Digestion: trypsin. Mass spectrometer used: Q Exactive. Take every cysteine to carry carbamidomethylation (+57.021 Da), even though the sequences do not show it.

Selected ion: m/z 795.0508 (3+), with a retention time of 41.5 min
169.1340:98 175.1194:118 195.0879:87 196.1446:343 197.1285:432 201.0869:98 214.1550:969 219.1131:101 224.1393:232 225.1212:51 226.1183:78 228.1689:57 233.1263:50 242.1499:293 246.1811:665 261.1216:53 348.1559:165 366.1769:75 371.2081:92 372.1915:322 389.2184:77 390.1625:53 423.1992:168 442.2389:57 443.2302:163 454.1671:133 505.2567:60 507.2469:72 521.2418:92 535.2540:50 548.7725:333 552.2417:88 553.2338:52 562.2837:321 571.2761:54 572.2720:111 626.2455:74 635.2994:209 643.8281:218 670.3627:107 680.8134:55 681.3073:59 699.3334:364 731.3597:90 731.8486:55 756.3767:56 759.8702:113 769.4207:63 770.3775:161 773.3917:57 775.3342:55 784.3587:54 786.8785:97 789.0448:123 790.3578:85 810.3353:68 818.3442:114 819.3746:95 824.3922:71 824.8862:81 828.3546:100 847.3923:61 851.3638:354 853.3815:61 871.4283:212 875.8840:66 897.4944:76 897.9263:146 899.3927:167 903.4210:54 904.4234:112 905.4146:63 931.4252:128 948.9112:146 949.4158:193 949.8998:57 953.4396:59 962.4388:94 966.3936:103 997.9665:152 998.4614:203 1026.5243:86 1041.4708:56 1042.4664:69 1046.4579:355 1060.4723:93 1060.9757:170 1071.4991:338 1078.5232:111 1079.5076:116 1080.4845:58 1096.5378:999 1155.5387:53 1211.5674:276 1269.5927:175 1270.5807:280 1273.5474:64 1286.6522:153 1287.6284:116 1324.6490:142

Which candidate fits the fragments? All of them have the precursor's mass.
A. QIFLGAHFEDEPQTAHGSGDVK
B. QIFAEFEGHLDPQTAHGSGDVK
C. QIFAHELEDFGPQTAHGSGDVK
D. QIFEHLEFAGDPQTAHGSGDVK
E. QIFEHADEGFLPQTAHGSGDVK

B fits best. The number of matched b and y ions is 12 for A, 18 for B, 13 for C, 13 for D and 12 for E.

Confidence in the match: almost certain
Assignments: y11 1096.5378 | a2 214.1550 | y2 246.1811 | y20++ 1071.4991 | y11++ 548.7725 | b3-NH3 372.1915 | y6 562.2837 | b2 242.1499 | b11-NH3 1270.5807 | y12 1211.5674 | b2-H2O 224.1393 | y9 871.4283 | b11-H2O++ 635.2994 | y19++ isotope 998.4614 | b11-H2O 1269.5927 | b20-NH3++ 1060.9757 | internal GHLD 423.1992 | internal FAE 348.1559 | b4-NH3 443.2302 | y8 770.3775 | y19++ 997.9665 | y17++ 897.9263 | y13 1324.6490 | b17-NH3++ 931.4252 | prec-H2O+++ 789.0448 | y11-NH3 1079.5076 | y15++ 759.8702 | b8-H2O 904.4234 | y11-H2O 1078.5232 | b5-NH3 572.2720 | internal FA 219.1131 | internal AE 201.0869 | y18++ 962.4388 | b20-H2O++ 1060.4723 | b3-H2O 371.2081 | b9-H2O++ 521.2418 | y14++ 731.3597 | internal GH 195.0879 | internal PQ 226.1183 | b3 389.2184 | internal HLD 366.1769 | y16++ 824.3922 | b9-NH3 1042.4664 | b8-NH3 905.4146 | b7-H2O 847.3923 | y5 505.2567 | y18-H2O++ 953.4396 | y2-H2O 228.1689 | b9-H2O 1041.4708 | b10-NH3 1155.5387 | b2-NH3 225.1212